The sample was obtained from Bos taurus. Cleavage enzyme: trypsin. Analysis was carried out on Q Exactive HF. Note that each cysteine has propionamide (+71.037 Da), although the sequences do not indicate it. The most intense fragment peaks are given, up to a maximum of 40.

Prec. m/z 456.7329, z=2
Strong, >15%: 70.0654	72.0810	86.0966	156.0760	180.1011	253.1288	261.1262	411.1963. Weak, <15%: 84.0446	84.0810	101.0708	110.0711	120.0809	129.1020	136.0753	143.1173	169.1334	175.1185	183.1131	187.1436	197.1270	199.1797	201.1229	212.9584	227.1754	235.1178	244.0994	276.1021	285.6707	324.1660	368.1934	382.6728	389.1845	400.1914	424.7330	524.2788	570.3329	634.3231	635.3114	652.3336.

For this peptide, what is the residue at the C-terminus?
Histidine, H.

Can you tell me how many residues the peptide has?
8 amino acid residues.

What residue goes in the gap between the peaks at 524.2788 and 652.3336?
A difference of 128.0548 is observed; it matches glutamine (Q), residue mass 128.0586.

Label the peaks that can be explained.
70.0654 immonium P, 84.0446 immonium Q-NH3, 86.0966 immonium L/I, 101.0708 immonium Q, 110.0711 immonium H, 156.0760 y1, 183.1131 int. LS-H2O, 197.1270 b2-CH4SO, 201.1229 int. LS, 235.1178 y2-H2O, 253.1288 y2, 261.1262 b2, 276.1021 int. M(ox)Q, 324.1660 y3, 368.1934 y7-CH4SO++, 389.1845 b3, 400.1914 y7++, 411.1963 y4, 424.7330 precursor-CH4SO++, 524.2788 y5, 634.3231 y6-H2O, 635.3114 y6-NH3, 652.3336 y6

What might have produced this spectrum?
IM(ox)QLSAPH (prob. 99%)